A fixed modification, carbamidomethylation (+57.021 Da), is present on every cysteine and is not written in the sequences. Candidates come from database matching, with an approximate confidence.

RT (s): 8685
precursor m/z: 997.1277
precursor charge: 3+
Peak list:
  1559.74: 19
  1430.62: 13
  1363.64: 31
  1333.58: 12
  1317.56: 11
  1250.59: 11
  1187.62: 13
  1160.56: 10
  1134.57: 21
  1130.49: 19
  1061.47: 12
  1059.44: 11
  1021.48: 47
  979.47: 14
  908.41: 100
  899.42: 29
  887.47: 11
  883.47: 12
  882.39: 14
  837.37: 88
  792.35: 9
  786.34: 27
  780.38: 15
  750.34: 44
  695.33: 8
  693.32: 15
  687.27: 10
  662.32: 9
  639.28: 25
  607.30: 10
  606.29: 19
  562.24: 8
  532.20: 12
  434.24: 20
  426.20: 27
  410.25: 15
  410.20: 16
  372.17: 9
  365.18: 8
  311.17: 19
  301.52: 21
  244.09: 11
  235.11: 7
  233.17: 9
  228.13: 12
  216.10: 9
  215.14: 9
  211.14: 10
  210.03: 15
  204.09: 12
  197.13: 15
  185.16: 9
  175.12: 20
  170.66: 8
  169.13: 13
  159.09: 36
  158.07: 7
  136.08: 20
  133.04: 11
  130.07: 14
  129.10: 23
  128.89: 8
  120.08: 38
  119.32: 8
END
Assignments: {"y1+": 175.12, "y4+": 434.24, "y6+": 606.29, "y7+": 693.32, "y8+": 750.34, "y9+": 837.37, "y10+": 908.41, "y11+": 1021.48, "y12+": 1134.57, "y14+": 1363.64, "y16+": 1559.74, "y16++": 780.38, "b6+": 639.28, "b7+": 786.34, "b8+": 899.42, "b9+": 1059.44, "b10+": 1130.49, "b12+": 1430.62, "int PV-CO": 169.13, "int PV": 197.13, "int ASG": 216.10, "int NPV": 311.17, "int PVND": 426.20, "int CAWN": 532.20, "imm(F)": 120.08, "imm(C(cam))": 133.04, "imm(W)": 159.09}
First choice: GHESEVFICAWNPVNDLLASGSGDSTAR
Certainty: secure, 99%
Formula: C127H193N37O45S
Error: -2.0 ppm
Source protein: Uncharacterized protein (DPMN_141974, A0A9D4JLS3)

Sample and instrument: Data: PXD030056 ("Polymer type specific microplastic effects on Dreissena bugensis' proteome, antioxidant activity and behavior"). The sample derives from Dreissena rostriformis bugensis. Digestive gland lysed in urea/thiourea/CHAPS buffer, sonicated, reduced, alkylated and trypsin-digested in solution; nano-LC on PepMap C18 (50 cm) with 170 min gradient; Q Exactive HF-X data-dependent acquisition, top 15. Sample conditions: material: digestive gland. Proteins were subjected to digestion with trypsin. For these measurements the instrument was Q Exactive HF-X.